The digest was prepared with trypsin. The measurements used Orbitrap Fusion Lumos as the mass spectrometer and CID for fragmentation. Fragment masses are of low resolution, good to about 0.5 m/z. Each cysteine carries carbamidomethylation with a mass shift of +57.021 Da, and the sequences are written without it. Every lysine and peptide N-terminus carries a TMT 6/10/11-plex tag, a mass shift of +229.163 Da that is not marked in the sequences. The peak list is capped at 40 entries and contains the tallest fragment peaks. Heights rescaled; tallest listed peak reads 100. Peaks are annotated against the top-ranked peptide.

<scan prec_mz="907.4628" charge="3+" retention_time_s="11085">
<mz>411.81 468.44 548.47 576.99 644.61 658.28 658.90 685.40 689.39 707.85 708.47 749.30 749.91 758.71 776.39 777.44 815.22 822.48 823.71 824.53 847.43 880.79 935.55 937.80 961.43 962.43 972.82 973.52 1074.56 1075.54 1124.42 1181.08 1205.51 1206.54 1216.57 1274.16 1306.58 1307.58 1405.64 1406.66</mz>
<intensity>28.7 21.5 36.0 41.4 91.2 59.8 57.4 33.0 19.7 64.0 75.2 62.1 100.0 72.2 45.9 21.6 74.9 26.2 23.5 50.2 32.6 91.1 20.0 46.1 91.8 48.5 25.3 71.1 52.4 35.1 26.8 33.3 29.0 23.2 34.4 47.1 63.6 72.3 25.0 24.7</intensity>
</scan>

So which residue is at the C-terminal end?
Arginine, symbol R.

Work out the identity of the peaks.
961.43 y9, 880.79 b13^2+, 758.71 b11^2+, 707.85 b10^2+, 1306.58 y12, 658.28 b9^2+, 1074.56 y10, 962.43 y9 M+1, 937.80 b14^2+, 776.39 y7, 576.99 b8^2+, 548.47 b7^2+, 1075.54 y10 M+1, 1216.57 b20^2+, 1181.08 b19^2+, 685.40 b4, 847.43 y8, 1205.51 y11, 411.81 b5^2+, 1124.42 b18^2+, 822.48 b5, 972.82 b15^2+, 1405.64 y13, 1406.66 y13 M+1, 1206.54 y11 M+1, 777.44 y7 M+1, 468.44 b6^2+, 935.55 b6, 689.39 y6

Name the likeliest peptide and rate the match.
VDLQHLCGYVTMLNASSQLADR (99%)

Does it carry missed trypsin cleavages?
None.

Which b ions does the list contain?
b4, b5, b6, b7, b8, b9, b10, b11, b13, b14, b15, b18, b19 and b20.

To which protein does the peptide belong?
Protein FAM91A1 (FAM91A1, Q658Y4), residues 647 to 668.